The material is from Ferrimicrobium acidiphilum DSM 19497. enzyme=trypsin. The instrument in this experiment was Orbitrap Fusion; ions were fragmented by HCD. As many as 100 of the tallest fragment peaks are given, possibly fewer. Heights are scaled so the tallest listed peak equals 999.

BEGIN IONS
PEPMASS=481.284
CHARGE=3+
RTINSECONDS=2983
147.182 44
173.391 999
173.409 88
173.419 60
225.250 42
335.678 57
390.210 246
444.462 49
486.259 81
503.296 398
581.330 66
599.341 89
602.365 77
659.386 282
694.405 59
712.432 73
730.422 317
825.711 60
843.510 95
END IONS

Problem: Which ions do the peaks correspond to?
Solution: y3 390.210 | y4 503.296 | y5 602.365 | y6 659.386 | y7 730.422 | y8 843.510 | b5 486.259 | b6 599.341 | b7 712.432 | b6-H2O 581.330

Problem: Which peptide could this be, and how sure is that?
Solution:
1. VSIADILAGVISQR, probability 0.99

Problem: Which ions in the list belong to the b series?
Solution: b5, b6 and b7.

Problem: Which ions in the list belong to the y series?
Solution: y3, y4, y5, y6, y7 and y8.

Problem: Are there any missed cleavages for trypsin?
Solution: No missed sites.